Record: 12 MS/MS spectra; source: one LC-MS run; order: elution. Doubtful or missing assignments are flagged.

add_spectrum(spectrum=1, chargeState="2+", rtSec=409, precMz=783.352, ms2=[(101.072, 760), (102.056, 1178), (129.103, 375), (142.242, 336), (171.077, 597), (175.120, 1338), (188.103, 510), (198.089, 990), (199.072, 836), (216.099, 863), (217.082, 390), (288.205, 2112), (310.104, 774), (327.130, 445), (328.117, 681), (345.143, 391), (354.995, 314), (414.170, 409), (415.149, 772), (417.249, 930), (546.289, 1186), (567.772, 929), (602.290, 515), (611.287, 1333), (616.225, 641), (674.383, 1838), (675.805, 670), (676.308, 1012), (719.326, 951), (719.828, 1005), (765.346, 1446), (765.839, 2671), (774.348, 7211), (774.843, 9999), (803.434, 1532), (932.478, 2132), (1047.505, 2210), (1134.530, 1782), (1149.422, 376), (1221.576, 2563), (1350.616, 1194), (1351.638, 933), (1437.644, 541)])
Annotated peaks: 774.843 prec-NH3^2+; 774.348 prec-H2O^2+; 1221.576 y(10); 1047.505 y(8); 932.478 y(7); 288.205 y(2); 674.383 y(5); 1134.530 y(9); 803.434 y(6); 175.120 y(1); 611.287 y(10)^2+; 1350.616 y(11); 546.289 y(4); 102.056 Imm-E; 676.308 y(11)^2+ isotope; 719.828 y(12)^2+ isotope; 198.089 b(2)-H2O; 719.326 y(12)^2+; 417.249 y(3); 567.772 y(9)^2+; 216.099 b(2); 199.072 b(2)-NH3; 415.149 b(4)-NH3; 101.072 a(1); 328.117 b(3)-NH3; 675.805 y(11)^2+; 616.225 b(6)-H2O; 1437.644 y(12); 602.290 y(10)-H2O^2+; 188.103 a(2); 327.130 b(3)-H2O; 414.170 b(4)-H2O; 345.143 b(3); 217.082 int(SE)
Peptide call: QSESSDEEKEELR [0.99]
Calculated monoisotopic mass: 1564.6853 Da
Share of listed intensity explained: 87%
Residues the ladder does not order: none

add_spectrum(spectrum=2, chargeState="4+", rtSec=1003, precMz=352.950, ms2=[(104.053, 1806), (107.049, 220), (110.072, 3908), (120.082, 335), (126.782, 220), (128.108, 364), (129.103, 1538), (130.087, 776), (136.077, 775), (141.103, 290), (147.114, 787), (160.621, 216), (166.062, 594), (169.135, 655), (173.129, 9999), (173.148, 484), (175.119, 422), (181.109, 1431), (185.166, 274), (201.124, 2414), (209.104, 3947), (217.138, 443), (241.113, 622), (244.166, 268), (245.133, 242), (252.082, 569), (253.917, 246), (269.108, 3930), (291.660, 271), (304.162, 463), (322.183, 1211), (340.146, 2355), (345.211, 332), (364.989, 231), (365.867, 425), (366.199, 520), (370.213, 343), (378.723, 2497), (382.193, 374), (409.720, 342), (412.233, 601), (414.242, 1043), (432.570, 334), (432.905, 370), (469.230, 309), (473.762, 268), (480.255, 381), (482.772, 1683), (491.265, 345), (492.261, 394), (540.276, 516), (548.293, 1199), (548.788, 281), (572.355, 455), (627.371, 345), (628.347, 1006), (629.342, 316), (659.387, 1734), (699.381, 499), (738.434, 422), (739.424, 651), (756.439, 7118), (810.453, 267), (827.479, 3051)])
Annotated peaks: 173.129 a(2); 756.439 y(7); 209.104 int(HA); 269.108 int(MH); 110.072 Imm-H; 827.479 y(8); 378.723 y(7)^2+; 201.124 b(2); 340.146 int(MHA); 104.053 Imm-M; 659.387 y(6); 482.772 y(9)^2+; 129.103 y(1)-H2O; 181.109 int(HA-CO); 322.183 y(9)^3+; 548.293 y(10)^2+; 414.242 y(8)^2+; 147.114 y(1); 130.087 y(1)-NH3; 739.424 y(7)-NH3; 241.113 int(MH-CO); 412.233 int(PSAR); 366.199 y(10)^3+ isotope; 572.355 y(5); 217.138 int(IM-CO); 365.867 y(10)^3+; 738.434 y(7)-H2O; 382.193 int(IMH); 432.905 y(12)^3+ isotope; 370.213 y(7)-NH3^2+; 432.570 y(12)^3+; 345.211 y(3); 291.660 b(5)^2+; 473.762 y(9)-H2O^2+; 810.453 y(8)-NH3; 245.133 int(IM)
Peptide call: LSIMHAPSARPTK [0.99]
Calculated monoisotopic mass: 1407.7657 Da
Share of listed intensity explained: 84%
Residues the ladder does not order: A9-R10, P11-T12

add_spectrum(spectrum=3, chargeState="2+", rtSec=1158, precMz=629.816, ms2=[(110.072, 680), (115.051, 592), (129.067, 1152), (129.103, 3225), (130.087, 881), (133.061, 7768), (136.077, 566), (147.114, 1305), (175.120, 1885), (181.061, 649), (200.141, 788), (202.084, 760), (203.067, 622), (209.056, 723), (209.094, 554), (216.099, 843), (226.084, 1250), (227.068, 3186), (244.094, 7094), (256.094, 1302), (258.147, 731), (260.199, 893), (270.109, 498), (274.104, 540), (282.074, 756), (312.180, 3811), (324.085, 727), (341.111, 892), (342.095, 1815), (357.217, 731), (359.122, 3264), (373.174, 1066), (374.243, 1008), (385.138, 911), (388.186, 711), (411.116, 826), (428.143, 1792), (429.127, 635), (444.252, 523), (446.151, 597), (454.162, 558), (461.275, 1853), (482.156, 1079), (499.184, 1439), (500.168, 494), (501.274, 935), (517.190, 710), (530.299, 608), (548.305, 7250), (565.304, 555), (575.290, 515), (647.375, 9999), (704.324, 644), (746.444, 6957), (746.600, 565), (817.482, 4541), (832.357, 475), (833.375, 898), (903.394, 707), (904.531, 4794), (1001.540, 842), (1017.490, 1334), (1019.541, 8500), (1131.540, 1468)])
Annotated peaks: 312.180 y(2); 175.120 y(1); 903.394 y(7); 110.072 Imm-H; 832.357 y(6)
Peptide call: KNLAEEFDHR [0.90]
Calculated monoisotopic mass: 1257.6102 Da
Share of listed intensity explained: 7%
Residues the ladder does not order: K1-L3, E5-D8

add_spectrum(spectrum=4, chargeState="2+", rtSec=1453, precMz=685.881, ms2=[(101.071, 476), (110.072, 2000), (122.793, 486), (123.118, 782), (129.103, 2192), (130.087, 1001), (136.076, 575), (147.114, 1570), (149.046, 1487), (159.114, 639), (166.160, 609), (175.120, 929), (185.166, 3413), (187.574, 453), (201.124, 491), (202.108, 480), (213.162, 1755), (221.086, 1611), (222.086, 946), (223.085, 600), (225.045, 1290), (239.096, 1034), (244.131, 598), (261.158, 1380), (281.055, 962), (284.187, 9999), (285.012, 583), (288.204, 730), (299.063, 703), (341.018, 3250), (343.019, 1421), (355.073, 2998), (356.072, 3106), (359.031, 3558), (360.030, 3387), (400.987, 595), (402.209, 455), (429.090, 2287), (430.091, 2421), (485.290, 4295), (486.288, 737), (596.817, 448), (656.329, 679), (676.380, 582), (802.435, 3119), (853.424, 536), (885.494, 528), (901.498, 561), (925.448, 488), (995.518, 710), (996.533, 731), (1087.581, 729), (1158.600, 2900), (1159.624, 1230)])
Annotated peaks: 185.166 a(2); 802.435 y(7); 1158.600 y(11); 129.103 y(1)-H2O; 213.162 b(2); 147.114 y(1); 130.087 y(1)-NH3; 486.288 y(4)-NH3; 1087.581 y(10); 656.329 int(PDSLKD); 244.131 y(2)-H2O; 901.498 y(8)
Peptide call: IVAGEVPDSLKDK [0.90]
Calculated monoisotopic mass: 1369.7453 Da
Share of listed intensity explained: 24%
Residues the ladder does not order: I1-V2, G4-E5, P7-D12

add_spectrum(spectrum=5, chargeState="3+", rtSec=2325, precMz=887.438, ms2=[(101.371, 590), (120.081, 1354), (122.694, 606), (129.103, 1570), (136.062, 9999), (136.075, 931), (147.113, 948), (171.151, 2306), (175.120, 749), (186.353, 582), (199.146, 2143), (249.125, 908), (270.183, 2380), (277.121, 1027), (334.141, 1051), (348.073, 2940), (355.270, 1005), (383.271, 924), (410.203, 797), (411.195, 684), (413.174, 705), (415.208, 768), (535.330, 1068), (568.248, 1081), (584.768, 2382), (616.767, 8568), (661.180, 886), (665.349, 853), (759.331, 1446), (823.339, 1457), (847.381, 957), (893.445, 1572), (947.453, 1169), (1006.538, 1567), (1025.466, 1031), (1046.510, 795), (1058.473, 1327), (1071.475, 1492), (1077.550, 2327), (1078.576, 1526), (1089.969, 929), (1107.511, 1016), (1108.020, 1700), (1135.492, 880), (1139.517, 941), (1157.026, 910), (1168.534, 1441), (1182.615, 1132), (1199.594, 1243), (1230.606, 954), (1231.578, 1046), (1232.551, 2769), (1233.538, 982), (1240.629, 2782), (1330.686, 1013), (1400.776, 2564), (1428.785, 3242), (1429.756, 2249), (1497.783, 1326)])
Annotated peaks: 616.767 y(11)^2+; 1428.785 b(13); 1232.551 y(11); 1400.776 a(13); 584.768 y(11)-CH4SO^2+; 270.183 b(3); 171.151 a(2); 199.146 b(2); 1108.020 y(20)-CH4SO^2+ isotope; 1071.475 y(10)-CH4SO; 823.339 y(7); 759.331 y(7)-CH4SO; 1168.534 y(11)-CH4SO; 568.248 y(10)^2+; 1231.578 y(22)^2+; 1025.466 y(18)^2+; 1107.511 y(20)-CH4SO^2+; 355.270 a(4); 1139.517 y(20)^2+; 1089.969 y(19)^2+; 383.271 b(4); 1135.492 y(10); 665.349 b(12)^2+; 410.203 int(PPNT); 175.120 y(1)
Peptide call: VVAIVESTMRDQVPPNTPSDDM[+15.9949]SR [0.90]
Calculated monoisotopic mass: 2659.2582 Da
Share of listed intensity explained: 47%
Residues the ladder does not order: S7-Q12, P15-T17, P18-S23

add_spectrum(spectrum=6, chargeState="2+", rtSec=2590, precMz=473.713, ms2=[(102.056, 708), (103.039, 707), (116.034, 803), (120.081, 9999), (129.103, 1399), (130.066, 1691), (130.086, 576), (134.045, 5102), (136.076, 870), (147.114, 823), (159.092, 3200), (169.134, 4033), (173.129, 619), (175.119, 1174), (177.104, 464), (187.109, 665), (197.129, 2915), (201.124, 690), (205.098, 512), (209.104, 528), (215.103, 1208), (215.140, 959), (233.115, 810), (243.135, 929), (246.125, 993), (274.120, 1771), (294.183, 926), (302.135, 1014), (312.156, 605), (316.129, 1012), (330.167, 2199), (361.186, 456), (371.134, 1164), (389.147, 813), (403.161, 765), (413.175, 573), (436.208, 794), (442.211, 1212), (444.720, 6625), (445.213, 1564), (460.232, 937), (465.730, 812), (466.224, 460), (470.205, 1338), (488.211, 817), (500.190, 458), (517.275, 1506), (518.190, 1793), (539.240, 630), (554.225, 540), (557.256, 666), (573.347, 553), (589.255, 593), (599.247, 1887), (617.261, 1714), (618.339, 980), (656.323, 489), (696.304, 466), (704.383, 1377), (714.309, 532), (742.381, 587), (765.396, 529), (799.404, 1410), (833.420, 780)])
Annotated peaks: 134.045 y(1); 159.092 Imm-W; 330.167 y(3); 599.247 b(5)-H2O; 518.190 int(DSWE); 617.261 b(5); 470.205 b(4)-H2O; 215.103 b(2); 371.134 int(DSW-H2O); 302.135 b(3); 488.211 b(4); 389.147 int(DSW); 233.115 y(2); 116.034 y(1)-H2O; 403.161 int(SWE); 102.056 Imm-E; 187.109 a(2); 312.156 y(3)-H2O; 714.309 b(6); 696.304 b(6)-H2O
Peptide call: VDSWEPVD [0.99]
Calculated monoisotopic mass: 945.4080 Da
Share of listed intensity explained: 32%
Residues the ladder does not order: V1-D2

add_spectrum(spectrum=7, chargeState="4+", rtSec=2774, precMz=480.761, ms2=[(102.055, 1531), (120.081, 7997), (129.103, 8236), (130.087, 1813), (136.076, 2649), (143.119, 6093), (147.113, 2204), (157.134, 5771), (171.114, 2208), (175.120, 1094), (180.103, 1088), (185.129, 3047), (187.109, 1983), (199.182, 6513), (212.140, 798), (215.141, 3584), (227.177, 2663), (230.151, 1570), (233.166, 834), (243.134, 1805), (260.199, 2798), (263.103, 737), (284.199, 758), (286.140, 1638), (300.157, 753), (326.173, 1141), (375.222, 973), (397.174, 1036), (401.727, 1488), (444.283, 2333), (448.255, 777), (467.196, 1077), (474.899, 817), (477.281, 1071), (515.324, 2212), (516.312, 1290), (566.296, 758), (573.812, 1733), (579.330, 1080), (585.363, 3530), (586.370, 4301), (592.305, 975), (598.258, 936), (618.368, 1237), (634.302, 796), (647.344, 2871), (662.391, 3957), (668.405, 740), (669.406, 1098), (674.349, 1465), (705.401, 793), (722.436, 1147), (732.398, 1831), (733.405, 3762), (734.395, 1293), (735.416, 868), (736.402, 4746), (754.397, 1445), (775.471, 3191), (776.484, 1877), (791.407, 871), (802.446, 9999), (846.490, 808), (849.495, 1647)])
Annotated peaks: 802.446 y(7); 129.103 y(1)-H2O; 120.081 Imm-F; 215.141 a(2); 647.344 y(11)^2+; 147.113 y(1); 130.087 y(1)-NH3; 243.134 b(2); 573.812 y(10)^2+; 286.140 int(GID); 102.055 Imm-E; 401.727 y(7)^2+; 754.397 y(13)^2+; 326.173 int(PLD); 477.281 y(4); 592.305 y(5); 705.401 y(6); 300.157 b(3)
Peptide call: LEGIDVFDTKPLDSSRK [0.99]
Calculated monoisotopic mass: 1919.0000 Da
Share of listed intensity explained: 35%
Residues the ladder does not order: L1-E2, D5-V6, D8-K10, S14-R16
Further peaks fit a co-eluting peptide: AIIFAPTVK (2+, m/z 480.30): 185.129 b(2); 444.283 y(4); 515.324 y(5); 662.391 y(6); 775.471 y(7)

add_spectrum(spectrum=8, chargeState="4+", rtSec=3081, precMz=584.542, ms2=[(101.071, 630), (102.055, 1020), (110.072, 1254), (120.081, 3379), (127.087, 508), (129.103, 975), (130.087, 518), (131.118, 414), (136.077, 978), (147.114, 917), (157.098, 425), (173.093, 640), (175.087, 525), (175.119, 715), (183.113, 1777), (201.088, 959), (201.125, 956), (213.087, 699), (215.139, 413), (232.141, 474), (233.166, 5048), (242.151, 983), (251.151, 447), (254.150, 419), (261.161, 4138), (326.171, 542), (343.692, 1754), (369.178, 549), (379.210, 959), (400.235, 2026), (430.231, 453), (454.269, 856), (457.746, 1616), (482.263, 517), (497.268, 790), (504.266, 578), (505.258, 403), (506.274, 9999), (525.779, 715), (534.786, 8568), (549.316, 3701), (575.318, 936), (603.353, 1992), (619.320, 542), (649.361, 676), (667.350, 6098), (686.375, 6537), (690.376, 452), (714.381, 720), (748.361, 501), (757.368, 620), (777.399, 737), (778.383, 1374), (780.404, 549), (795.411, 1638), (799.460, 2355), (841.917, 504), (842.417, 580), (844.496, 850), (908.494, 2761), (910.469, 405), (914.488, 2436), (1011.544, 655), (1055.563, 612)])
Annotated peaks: 183.113 a(2); 778.383 b(14)^2+; 110.072 Imm-H; 102.055 Imm-E; 136.077 Imm-Y; 129.103 y(1)-H2O; 147.114 y(1); 101.071 Imm-Q; 842.417 y(14)^2+ isotope; 504.266 y(4); 780.404 y(6); 130.087 y(1)-NH3; 841.917 y(14)^2+; 748.361 y(12)-NH3^2+; 254.150 a(3)
Peptide call: [-17.0265]-QVAEELGIHSHELELYGHYK [0.60]
Further peaks fit a co-eluting peptide: LFIQPM[+15.9949]YLK (2+, m/z 584.83): 261.161 b(2); 667.350 y(5); 795.411 y(6); 908.494 y(7); 1055.563 y(8)

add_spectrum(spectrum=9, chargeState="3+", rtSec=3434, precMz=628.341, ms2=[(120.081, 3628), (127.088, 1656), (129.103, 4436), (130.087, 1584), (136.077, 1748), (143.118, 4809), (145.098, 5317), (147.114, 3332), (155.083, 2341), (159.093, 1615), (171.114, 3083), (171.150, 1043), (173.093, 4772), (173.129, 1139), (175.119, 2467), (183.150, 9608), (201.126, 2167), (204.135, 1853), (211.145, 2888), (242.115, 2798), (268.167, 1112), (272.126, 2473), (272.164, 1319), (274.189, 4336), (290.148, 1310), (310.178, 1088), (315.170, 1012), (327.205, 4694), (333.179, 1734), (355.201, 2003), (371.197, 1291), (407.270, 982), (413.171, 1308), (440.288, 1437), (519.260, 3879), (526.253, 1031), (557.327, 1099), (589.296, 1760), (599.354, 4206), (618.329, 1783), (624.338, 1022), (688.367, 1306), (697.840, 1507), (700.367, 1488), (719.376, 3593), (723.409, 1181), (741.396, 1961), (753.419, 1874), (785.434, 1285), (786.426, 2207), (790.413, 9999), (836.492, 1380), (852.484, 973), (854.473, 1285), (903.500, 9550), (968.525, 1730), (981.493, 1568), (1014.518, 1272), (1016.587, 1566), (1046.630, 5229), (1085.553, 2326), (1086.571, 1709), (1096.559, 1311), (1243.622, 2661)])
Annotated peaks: 175.119 y(1); 741.396 b(6); 589.296 y(5); 968.525 b(8); 127.088 b(2)-NH3^2+; 290.148 y(2); 688.367 y(6); 371.197 b(6)^2+; 854.473 b(7)
Peptide call: IRNEDLLNLNVALDDR [0.90]
Calculated monoisotopic mass: 1881.9908 Da
Share of listed intensity explained: 9%
Residues the ladder does not order: I1-L6, L9-N10, A12-D14

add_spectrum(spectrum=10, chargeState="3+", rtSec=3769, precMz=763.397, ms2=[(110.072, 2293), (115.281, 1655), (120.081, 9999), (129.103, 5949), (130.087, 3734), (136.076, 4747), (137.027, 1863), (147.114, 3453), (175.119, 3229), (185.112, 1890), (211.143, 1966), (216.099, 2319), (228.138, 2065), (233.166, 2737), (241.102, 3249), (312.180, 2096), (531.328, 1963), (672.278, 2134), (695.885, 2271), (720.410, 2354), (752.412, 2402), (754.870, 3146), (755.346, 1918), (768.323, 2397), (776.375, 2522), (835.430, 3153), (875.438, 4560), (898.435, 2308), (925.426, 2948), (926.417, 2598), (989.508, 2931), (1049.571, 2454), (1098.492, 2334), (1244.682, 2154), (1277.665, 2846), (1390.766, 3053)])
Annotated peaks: 129.103 y(1)-H2O; 130.087 y(1)-NH3; 147.114 y(1); 835.430 y(7); 1390.766 y(12); 1277.665 y(11); 1049.571 y(9); 752.412 y(13)^2+; 768.323 b(7)-NH3; 720.410 y(6); 216.099 b(2); 898.435 b(8); 695.885 y(12)^2+; 672.278 b(6)
Peptide call: TNNNNNIIINNTLDSLMNKK [0.90]
Calculated monoisotopic mass: 2287.1590 Da
Share of listed intensity explained: 39%
Residues the ladder does not order: T1-N2, T12-L13, S15-K19

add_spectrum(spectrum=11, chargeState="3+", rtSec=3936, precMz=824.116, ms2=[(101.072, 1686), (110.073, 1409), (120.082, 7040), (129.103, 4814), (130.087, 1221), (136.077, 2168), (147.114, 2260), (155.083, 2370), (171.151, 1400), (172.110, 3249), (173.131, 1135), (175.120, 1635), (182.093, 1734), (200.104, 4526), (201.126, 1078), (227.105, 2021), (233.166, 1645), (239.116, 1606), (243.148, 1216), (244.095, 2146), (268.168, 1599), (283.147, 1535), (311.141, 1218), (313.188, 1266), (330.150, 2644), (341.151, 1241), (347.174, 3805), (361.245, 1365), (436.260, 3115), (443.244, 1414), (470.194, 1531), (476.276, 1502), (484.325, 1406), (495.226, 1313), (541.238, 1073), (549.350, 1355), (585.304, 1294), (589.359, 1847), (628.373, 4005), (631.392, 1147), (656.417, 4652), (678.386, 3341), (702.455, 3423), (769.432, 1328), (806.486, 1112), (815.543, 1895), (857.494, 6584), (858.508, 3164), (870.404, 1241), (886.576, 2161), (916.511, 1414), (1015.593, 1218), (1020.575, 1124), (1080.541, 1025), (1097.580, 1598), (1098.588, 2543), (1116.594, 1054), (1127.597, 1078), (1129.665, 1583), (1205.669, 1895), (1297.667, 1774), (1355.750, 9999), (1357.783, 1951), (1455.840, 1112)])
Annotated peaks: 1355.750 y(12); 120.082 Imm-F; 129.103 y(1)-H2O; 200.104 b(2); 347.174 b(3); 702.455 y(6); 678.386 y(12)^2+; 172.110 a(2); 330.150 b(3)-NH3; 147.114 y(1); 886.576 y(8); 815.543 y(7); 589.359 y(5); 182.093 b(2)-H2O; 101.072 a(1); 1097.580 b(10)-H2O; 1129.665 y(10); 470.194 int(PENE); 476.276 y(4); 361.245 y(3); 341.151 int(PEN); 870.404 b(8)-H2O; 130.087 y(1)-NH3; 1127.597 y(20)-NH3^2+
Peptide call: QAFLADQNKVPENEAILLDTLK [0.90]
Calculated monoisotopic mass: 2469.3115 Da
Share of listed intensity explained: 48%
Residues the ladder does not order: Q1-A2, L4-V10, P11-E12, N13-E14, T20-L21

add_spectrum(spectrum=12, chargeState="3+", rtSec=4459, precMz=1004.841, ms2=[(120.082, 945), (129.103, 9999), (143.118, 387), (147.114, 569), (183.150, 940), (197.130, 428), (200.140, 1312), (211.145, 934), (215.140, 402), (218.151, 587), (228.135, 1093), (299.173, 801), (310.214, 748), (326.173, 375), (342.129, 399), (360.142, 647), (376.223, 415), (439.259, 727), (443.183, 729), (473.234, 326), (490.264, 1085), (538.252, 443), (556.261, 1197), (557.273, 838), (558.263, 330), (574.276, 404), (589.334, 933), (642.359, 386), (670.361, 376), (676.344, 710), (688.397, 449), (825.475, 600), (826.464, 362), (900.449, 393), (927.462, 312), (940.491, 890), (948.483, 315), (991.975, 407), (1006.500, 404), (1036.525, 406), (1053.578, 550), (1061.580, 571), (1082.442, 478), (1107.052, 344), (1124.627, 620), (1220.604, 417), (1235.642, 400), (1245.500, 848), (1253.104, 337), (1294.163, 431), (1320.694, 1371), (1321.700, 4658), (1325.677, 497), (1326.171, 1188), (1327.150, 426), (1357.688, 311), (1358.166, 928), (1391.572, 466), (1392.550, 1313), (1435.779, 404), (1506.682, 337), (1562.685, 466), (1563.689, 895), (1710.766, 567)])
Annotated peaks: 129.103 y(1)-H2O; 200.140 y(2)-H2O; 490.264 y(5); 120.082 Imm-F; 589.334 y(6); 940.491 y(9); 1124.627 y(11); 218.151 y(2); 147.114 y(1); 1053.578 y(10); 688.397 y(7); 376.223 y(4); 1235.642 y(12)-NH3; 143.118 a(2); 473.234 y(5)-NH3
Peptide call: GLKPIVEFM[+15.9949]SFNFSM[+15.9949]QAIDHVVNSAAK [0.90]
Calculated monoisotopic mass: 3011.4885 Da
Share of listed intensity explained: 37%
Residues the ladder does not order: G1-Q16, D19-H20, S24-A25

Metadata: Organism of origin: Saccharomyces cerevisiae. The sample: material: mitochondria; genotype: fmp40 deletion; method: Orbitrap Exploris 480, DDA positive mode. enzyme=trypsin. Ions fragmented via HCD.